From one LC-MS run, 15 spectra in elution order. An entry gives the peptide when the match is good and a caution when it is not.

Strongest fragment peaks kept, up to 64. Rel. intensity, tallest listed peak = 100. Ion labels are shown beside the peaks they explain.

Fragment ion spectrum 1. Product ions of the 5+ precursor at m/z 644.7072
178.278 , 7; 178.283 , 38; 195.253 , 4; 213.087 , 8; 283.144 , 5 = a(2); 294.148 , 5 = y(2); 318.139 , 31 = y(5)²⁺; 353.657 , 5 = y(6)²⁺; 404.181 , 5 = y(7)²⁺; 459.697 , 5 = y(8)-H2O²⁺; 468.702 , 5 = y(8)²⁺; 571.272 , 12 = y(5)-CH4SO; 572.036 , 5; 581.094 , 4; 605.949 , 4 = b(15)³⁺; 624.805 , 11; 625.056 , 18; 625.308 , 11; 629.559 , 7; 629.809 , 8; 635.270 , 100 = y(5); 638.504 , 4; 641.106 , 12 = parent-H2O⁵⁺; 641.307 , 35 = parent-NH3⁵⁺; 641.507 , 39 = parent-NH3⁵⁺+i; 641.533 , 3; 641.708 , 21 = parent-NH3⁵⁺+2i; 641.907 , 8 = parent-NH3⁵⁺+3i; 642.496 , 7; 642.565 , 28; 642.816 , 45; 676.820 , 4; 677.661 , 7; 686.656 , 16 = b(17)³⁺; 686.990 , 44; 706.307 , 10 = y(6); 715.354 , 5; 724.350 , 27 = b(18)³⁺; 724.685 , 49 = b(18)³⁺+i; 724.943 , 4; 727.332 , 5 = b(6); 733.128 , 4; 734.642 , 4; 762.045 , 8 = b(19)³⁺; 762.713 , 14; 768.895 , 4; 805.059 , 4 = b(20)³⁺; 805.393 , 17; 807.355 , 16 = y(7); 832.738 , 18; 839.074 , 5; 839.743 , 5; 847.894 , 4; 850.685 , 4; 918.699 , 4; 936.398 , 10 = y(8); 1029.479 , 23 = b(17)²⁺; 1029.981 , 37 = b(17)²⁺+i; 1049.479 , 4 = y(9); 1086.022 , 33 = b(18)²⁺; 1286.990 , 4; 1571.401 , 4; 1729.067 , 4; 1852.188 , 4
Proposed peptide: FYAAHHPFTM(ox)PVREDLELIETAPEDM(ox)K (90%)
Chemical formula: C144H215N35O45S2
Calculated mass: 3218.5053 Da
Cleavages seen: 9 of 26
Protein: Aspartate--tRNA(Asp/Asn) ligase (aspS, O32038)
Measured neutral mass: 3218.500 Da

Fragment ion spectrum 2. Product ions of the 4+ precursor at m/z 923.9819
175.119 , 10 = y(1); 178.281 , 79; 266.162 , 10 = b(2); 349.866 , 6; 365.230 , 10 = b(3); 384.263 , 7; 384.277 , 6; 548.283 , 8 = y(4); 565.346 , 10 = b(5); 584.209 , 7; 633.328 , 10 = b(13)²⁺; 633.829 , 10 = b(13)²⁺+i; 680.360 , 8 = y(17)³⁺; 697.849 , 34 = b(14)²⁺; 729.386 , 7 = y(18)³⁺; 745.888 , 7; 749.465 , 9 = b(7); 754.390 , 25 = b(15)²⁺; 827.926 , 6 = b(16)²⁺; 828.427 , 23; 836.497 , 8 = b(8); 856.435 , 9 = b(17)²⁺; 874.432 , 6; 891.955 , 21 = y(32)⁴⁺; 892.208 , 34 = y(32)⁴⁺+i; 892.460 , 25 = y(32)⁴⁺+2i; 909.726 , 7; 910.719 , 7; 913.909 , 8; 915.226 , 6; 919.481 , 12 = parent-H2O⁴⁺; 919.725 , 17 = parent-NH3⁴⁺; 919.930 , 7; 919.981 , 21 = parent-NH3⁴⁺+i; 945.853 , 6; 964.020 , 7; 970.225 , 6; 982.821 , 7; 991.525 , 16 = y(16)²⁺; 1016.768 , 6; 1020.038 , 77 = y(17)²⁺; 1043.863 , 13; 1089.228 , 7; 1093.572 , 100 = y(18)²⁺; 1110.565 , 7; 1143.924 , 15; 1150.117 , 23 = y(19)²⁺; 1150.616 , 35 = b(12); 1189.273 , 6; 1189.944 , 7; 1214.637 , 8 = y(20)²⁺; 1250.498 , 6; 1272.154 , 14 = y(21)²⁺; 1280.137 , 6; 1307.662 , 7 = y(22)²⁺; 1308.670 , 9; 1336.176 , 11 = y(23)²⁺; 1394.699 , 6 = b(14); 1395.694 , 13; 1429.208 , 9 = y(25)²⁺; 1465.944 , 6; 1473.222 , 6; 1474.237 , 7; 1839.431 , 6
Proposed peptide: KHVTVALSGEGADELFGGYNIYREPLSLKPFER (90%)
Chemical formula: C168H258N44O50
Calculated mass: 3691.8998 Da
Cleavages seen: 16 of 32
Protein: Asparagine synthetase [glutamine-hydrolyzing] 1 (asnB, P54420)
Measured neutral mass: 3691.898 Da

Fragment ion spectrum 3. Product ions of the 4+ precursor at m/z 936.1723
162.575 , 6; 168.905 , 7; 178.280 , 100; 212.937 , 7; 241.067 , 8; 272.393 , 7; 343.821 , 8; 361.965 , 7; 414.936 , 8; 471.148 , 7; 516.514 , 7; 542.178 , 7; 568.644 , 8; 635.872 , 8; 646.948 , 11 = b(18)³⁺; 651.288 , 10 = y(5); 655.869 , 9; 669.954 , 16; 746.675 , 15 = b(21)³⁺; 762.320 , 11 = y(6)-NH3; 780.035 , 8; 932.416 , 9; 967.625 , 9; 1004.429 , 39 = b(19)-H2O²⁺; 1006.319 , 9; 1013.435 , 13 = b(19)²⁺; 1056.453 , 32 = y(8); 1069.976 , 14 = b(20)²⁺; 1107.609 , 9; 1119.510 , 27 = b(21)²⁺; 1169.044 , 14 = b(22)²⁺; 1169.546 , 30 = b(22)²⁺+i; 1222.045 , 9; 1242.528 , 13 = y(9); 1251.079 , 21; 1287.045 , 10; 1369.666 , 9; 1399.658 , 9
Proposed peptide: M[+15.9949]YFLTAHHC[+71.0371]GMGTASTAASIVVYWNYQNSTC[+71.0371]R (45%); else MYFLTAHHC[+71.0371]GM[+15.9949]GTASTAASIVVYWNYQNSTC[+71.0371]R (45%)
Positional isomers that this scan does not fully resolve.
Protein: Protease 1 (P15636)
Measured neutral mass: 3740.660 Da

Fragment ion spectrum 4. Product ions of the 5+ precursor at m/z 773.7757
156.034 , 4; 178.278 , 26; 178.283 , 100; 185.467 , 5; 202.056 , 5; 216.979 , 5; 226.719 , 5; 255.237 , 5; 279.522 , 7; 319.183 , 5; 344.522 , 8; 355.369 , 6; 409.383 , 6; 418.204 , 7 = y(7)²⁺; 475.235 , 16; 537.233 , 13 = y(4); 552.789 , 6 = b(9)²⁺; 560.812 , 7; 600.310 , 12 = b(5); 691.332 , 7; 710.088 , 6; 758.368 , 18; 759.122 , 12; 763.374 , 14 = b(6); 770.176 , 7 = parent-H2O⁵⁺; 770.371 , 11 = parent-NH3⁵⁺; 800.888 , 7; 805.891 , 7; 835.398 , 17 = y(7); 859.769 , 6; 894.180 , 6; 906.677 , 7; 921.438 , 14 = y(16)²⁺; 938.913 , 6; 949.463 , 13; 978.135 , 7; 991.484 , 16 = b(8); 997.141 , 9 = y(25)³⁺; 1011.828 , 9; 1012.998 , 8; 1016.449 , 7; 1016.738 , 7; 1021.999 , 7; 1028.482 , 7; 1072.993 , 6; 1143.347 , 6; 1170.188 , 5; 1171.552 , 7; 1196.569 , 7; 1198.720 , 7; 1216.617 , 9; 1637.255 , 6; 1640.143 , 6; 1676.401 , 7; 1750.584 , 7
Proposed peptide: RLNTDYIDLFYIHFPDEHTPKDEAVNALNEM(ox)K (90%)
Chemical formula: C173H258N44O55S
Calculated mass: 3863.8465 Da
Cleavages seen: 8 of 31
Protein: Aldo-keto reductase IolS (iolS, P46336)
Measured neutral mass: 3863.842 Da

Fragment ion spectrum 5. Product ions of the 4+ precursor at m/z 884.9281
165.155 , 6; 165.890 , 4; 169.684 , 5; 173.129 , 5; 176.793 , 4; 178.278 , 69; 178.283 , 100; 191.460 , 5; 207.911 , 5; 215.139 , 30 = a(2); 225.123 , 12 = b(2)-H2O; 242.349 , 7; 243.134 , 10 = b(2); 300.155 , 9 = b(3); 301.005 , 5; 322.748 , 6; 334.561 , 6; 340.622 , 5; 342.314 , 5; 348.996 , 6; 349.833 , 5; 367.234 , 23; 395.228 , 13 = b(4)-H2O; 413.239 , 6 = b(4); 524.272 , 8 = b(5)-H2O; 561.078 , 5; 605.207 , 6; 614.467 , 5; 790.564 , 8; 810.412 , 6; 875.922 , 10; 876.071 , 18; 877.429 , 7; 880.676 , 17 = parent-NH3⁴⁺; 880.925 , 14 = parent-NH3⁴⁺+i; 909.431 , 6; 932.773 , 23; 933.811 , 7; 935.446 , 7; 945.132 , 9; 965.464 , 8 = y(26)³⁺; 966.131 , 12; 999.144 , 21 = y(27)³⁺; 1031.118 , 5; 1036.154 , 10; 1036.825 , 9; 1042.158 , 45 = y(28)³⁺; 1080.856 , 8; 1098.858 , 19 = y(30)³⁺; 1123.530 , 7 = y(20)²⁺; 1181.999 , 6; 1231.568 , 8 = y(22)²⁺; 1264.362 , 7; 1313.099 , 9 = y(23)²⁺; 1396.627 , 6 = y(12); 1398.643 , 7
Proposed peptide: ELGIETVAVYSEADKDALHVQM[+15.9949]ADEAFC[+71.0371]IGPK (90%)
Protein: Biotin carboxylase 1 (accC1, P49787)
Measured neutral mass: 3535.683 Da

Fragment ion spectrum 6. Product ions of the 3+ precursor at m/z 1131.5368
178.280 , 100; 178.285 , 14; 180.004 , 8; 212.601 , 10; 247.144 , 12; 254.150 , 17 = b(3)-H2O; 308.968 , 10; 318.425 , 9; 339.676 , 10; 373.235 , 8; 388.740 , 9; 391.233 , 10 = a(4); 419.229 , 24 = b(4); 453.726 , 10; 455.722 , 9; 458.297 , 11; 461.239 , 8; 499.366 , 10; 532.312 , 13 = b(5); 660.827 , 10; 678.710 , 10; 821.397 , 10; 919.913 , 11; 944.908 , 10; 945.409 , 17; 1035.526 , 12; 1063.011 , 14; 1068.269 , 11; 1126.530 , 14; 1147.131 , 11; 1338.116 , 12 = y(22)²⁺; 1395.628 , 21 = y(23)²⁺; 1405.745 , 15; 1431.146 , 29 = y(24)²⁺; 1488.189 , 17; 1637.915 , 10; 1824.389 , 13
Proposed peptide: ATVFIADM(ox)EQFAEVNEVYGQYFDTHKPAR (60%)
Measured neutral mass: 3391.589 Da

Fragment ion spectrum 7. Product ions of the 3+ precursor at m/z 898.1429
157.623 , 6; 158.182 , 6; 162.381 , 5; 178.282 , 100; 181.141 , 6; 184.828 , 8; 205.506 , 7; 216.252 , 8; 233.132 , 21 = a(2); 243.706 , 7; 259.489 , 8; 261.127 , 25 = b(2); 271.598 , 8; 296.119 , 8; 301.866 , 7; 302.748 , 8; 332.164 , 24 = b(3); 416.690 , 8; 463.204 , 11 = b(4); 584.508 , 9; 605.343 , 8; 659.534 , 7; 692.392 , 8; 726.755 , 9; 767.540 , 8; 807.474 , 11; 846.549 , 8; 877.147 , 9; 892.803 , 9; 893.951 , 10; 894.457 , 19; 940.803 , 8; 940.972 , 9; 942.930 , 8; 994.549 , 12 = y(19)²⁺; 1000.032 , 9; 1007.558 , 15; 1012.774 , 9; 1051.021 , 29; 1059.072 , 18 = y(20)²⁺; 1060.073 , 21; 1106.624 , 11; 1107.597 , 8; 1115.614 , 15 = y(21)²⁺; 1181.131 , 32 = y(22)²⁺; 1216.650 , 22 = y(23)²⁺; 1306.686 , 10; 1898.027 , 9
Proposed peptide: M(ox)LAMLENAGLITLDSKVETVDATLK (60%)
Measured neutral mass: 2691.407 Da

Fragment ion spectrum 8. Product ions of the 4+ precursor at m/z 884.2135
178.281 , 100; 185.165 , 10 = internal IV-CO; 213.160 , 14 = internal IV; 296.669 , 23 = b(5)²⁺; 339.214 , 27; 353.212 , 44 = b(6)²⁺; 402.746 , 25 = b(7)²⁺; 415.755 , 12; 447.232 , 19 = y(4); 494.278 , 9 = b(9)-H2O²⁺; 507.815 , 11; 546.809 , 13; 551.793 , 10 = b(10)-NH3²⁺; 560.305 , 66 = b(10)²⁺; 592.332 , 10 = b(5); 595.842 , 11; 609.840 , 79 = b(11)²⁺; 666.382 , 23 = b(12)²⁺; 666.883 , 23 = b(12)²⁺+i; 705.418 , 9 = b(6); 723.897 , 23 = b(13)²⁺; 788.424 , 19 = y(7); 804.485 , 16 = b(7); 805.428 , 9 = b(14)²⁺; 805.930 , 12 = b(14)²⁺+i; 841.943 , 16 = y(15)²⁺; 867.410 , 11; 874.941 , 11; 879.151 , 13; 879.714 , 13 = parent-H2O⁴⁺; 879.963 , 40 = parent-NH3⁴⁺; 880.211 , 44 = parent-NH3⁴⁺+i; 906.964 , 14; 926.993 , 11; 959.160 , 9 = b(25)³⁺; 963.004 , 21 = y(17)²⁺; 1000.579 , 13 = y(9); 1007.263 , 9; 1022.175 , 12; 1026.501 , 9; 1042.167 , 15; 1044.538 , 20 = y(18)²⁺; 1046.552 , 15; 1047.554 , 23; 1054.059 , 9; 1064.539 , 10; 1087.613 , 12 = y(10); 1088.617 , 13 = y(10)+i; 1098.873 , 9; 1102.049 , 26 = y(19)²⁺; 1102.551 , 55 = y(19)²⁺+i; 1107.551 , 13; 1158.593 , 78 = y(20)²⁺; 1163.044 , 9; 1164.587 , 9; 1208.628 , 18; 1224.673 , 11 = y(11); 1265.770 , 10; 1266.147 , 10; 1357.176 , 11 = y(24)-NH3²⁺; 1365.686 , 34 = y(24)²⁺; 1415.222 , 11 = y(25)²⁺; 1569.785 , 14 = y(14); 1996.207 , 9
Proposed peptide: RIAHNIVSNNVLDYLELSEEHSLVEIVANSR (99%)
Chemical formula: C153H249N45O51
Calculated mass: 3532.8274 Da
Cleavages seen: 16 of 30
Protein: Ktr system potassium uptake protein C (ktrC, P39760)
Measured neutral mass: 3532.825 Da

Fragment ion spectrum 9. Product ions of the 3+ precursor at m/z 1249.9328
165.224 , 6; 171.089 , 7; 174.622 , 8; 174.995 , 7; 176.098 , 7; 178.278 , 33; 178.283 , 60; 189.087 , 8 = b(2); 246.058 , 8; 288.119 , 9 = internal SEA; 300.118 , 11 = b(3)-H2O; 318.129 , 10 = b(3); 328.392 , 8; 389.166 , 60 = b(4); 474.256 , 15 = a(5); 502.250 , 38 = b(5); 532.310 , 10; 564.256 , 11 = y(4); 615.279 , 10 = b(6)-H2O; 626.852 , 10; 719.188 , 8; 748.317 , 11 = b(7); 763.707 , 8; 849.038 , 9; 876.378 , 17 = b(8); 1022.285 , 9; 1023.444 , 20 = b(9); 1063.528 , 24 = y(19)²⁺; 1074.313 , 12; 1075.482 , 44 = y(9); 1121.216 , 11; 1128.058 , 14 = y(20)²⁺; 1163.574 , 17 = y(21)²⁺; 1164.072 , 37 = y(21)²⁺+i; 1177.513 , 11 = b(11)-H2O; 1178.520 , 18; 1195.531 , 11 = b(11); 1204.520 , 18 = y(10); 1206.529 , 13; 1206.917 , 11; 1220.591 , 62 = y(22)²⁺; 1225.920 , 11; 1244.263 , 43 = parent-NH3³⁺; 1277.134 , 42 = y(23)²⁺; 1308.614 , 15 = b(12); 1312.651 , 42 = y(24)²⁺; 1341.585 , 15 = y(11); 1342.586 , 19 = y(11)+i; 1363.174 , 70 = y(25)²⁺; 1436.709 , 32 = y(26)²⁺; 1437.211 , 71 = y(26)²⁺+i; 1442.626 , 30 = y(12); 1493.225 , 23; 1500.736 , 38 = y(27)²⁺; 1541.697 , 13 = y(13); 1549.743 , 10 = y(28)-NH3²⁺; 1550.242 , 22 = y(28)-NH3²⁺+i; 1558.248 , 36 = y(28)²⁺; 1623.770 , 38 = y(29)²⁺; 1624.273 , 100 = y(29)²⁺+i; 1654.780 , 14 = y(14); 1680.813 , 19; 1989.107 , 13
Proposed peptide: TSEAIMDQFTALNAEGTTIVLVTHEPEVADC[+71.0371]TNR (90%)
Protein: Uncharacterized ABC transporter ATP-binding protein YknY (yknY, O31711)
Measured neutral mass: 3746.777 Da

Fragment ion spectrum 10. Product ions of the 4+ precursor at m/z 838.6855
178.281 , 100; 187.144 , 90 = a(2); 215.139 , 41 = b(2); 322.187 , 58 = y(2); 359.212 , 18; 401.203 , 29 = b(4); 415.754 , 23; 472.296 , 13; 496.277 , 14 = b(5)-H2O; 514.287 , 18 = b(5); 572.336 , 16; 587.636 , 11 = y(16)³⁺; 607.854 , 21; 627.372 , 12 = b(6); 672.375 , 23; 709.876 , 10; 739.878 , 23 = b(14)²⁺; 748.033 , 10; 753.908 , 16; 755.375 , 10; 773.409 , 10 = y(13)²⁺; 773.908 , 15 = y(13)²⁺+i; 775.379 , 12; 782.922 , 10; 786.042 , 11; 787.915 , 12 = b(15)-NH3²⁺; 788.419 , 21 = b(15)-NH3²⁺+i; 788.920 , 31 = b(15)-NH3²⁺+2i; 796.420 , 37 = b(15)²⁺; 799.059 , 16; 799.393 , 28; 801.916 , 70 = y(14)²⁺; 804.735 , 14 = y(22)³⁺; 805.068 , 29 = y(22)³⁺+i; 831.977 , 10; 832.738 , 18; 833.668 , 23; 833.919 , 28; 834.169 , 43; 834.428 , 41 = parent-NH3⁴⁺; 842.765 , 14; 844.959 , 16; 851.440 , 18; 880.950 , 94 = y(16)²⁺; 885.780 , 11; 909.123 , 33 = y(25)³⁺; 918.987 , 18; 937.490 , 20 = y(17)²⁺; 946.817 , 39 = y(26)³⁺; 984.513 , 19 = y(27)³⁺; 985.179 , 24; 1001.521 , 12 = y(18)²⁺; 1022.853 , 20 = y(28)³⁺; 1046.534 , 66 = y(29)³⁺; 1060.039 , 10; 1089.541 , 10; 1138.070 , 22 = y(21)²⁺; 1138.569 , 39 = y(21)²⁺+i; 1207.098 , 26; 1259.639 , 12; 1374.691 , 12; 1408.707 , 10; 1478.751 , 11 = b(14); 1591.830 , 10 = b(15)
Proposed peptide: TLADILAELHGTDQISAGQSGIEVIRPEDFR (90%)
Chemical formula: C145H235N41O50
Calculated mass: 3350.7106 Da
Cleavages seen: 13 of 30
Protein: Uncharacterized protein YcbJ (ycbJ, P42242)
Measured neutral mass: 3350.713 Da

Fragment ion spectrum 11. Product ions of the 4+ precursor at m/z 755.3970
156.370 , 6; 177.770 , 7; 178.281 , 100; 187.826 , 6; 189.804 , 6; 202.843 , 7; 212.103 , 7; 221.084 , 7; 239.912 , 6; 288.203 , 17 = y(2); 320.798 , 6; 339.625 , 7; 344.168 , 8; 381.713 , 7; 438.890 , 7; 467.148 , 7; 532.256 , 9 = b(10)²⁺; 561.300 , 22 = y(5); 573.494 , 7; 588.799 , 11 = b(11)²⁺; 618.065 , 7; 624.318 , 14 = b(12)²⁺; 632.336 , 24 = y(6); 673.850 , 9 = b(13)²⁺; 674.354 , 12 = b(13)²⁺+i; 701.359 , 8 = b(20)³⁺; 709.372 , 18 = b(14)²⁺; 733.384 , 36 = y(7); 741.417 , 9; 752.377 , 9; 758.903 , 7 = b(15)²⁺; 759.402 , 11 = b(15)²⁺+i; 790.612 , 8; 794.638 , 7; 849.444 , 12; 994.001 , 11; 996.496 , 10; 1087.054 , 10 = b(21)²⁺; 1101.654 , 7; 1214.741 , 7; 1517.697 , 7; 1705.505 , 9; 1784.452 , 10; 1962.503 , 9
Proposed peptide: GHHLFAQANSLAVAVIDDELALTASADIR (90%)
Chemical formula: C132H212N38O43
Calculated mass: 3017.5570 Da
Cleavages seen: 12 of 28
Protein: Transcription factor FapR (fapR, O34835)
Measured neutral mass: 3017.559 Da

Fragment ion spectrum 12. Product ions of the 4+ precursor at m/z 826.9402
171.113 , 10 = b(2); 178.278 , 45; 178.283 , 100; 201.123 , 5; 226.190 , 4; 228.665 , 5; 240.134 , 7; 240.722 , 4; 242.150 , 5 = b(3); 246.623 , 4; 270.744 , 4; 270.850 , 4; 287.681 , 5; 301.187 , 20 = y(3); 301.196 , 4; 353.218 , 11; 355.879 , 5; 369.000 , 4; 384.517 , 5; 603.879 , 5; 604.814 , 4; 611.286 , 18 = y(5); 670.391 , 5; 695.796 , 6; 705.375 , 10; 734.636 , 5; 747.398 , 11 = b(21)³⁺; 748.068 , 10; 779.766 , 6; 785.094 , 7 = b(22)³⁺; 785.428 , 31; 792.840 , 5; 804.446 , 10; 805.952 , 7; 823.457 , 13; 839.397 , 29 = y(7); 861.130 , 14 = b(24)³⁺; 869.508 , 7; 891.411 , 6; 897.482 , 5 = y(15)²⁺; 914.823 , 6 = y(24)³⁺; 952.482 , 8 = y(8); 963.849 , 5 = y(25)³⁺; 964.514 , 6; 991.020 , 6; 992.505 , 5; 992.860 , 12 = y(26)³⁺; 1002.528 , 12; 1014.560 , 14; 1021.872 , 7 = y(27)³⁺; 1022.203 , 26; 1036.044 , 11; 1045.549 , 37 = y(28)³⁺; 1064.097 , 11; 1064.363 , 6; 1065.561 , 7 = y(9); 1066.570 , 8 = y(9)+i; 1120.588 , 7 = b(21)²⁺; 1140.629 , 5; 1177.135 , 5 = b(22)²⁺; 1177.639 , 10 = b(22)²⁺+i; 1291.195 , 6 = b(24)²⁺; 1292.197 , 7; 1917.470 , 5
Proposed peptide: GIASSFQSALHILGEHHIDLILLDIYM(ox)PGK (90%)
Chemical formula: C151H238N38O43S
Calculated mass: 3303.7326 Da
Cleavages seen: 12 of 29
Protein: Transcriptional regulatory protein MalR (malR, O05251)
Measured neutral mass: 3303.732 Da

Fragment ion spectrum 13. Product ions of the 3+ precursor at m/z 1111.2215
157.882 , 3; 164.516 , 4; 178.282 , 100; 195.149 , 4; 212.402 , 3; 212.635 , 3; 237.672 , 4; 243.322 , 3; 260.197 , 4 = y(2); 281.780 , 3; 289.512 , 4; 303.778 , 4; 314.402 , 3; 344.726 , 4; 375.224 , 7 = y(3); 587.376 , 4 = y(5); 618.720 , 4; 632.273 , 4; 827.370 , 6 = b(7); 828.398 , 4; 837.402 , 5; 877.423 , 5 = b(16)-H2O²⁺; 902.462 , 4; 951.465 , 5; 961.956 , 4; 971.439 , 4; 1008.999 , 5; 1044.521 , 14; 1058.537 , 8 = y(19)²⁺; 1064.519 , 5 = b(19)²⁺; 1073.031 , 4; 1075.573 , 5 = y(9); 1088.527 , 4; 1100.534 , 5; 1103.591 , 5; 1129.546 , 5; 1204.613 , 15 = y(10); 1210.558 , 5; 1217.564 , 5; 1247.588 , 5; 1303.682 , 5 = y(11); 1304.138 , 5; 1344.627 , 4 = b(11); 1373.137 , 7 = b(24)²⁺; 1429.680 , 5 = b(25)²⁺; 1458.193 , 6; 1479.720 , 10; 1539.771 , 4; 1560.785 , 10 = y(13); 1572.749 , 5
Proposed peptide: THPYAQELFEQAGVTVEQVELDEMIVDLK (90%)
Chemical formula: C148H231N35O50S
Calculated mass: 3330.6330 Da
Cleavages seen: 11 of 28
Protein: ComE operon protein 2 (comEB, P32393)
Measured neutral mass: 3330.643 Da

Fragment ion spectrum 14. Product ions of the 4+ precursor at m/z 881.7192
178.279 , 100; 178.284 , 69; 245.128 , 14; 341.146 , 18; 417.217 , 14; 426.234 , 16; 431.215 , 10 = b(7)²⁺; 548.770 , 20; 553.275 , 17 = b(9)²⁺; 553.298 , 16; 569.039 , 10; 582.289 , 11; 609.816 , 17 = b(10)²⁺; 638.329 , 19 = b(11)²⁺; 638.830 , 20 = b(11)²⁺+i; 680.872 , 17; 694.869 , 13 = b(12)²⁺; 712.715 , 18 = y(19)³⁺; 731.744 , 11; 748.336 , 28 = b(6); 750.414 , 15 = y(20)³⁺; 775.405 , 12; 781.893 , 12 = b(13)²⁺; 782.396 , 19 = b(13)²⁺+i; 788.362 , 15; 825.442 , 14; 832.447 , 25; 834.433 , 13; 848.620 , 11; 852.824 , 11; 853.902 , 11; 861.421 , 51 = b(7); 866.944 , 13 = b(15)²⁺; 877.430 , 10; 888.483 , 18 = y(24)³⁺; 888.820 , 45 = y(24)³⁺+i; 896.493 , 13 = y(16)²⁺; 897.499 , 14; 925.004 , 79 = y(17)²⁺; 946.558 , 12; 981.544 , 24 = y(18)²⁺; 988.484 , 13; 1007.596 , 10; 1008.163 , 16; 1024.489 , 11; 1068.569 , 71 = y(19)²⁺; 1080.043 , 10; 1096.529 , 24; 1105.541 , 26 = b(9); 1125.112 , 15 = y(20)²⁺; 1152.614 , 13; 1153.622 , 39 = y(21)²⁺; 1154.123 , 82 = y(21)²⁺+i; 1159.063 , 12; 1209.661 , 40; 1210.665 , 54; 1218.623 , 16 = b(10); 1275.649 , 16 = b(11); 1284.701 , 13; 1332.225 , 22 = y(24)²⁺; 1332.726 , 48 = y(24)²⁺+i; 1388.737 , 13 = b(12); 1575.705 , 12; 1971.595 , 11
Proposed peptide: YARENNIPFLGIC[+71.0371]LGMQVASIEYARNVLGLK (90%)
Protein: CTP synthase (pyrG, P13242)
Measured neutral mass: 3522.848 Da

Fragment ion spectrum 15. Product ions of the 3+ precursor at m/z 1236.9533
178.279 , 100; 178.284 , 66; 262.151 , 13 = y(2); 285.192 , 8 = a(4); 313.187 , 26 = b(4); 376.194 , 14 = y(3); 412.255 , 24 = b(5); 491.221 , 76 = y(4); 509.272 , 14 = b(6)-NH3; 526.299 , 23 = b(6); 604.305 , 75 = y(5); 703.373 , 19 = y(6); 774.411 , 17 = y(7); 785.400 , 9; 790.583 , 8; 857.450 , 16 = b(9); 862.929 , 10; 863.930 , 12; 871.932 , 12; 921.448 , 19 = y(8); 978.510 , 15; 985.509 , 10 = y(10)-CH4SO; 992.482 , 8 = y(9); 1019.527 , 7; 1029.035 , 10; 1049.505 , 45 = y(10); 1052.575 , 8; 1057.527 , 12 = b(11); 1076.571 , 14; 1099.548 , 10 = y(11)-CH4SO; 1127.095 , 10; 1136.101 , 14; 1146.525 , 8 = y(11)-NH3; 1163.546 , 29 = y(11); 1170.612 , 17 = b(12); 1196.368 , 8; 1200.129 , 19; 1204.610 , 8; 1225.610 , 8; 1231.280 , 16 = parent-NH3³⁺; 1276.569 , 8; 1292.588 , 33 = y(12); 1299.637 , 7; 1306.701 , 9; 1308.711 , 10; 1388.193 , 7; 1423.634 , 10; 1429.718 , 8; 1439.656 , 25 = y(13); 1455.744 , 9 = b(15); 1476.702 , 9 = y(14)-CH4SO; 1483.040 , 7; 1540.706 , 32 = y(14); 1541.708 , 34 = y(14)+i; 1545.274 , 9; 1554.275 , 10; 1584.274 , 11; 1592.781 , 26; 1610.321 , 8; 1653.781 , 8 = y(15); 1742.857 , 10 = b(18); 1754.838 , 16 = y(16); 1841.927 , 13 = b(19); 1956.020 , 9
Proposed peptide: GAALVNPSFAELGDIDTAVITLTFENGAM(ox)AVIDNSR (99%)
Chemical formula: C161H258N42O56S
Calculated mass: 3707.8353 Da
Cleavages seen: 24 of 35
Protein: Uncharacterized oxidoreductase YrbE (yrbE, O05389)
Measured neutral mass: 3707.838 Da

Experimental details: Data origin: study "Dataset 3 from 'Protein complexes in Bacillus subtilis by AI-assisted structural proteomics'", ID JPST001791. Organism: Bacillus subtilis subsp. subtilis str. 168. In-cell crosslinking mass spectrometry with the cleavable crosslinker DSSO was used to map protein-protein interactions in Bacillus subtilis. For this dataset the soluble proteome of crosslinked cells was separated by protein size exclusion chromatography into pools, each digested, with crosslinked peptides enriched and fractionated by cation exchange and peptide size exclusion chromatography before LC-MS; results were used to validate AlphaFold-Multimer models. Conditions of this sample: strain: 168; material: cells, soluble proteome; treatment: in-cell crosslinking with DSSO; extract: crosslinked peptides enriched by cation exchange and size exclusion chromatography. Digestion protease: trypsin. Instrument = Orbitrap Fusion Lumos.